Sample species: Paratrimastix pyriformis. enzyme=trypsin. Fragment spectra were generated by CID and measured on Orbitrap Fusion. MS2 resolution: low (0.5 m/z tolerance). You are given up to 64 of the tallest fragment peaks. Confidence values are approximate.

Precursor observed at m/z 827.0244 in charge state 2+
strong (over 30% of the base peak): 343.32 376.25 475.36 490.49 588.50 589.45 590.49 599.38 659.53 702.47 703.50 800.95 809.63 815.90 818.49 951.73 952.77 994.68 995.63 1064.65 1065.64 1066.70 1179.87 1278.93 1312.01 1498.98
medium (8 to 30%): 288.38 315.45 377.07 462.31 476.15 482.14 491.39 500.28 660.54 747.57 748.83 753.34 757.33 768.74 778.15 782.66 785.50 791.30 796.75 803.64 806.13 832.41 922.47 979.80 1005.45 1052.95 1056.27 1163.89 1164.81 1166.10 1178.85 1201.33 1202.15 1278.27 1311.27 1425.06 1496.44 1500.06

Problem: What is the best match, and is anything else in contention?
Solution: (+229.16)-LFVLEYALVK(+229.16) (confidence 0.99)

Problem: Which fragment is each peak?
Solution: a(1) (315.45), b(1) (343.32), y(1) (376.25), y(1) isotope (377.07), a(2) (462.31), y(2) (475.36), b(2) (490.49), b(2) isotope (491.39), y(3) (588.50), b(3) (589.45), b(3) isotope (590.49), y(4) (659.53), b(4) (702.47), y(6) (951.73), b(6) (994.68), y(7) (1064.65), b(7) (1065.64), b(7) isotope (1066.70), y(8) (1163.89), b(8) (1178.85)

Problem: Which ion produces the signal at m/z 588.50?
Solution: m/z 588.50 is due to y(3), that is, the last 3 residues (LVK), charge 1+.

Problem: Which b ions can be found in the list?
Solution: b1, b2, b3, b4, b6, b7 and b8.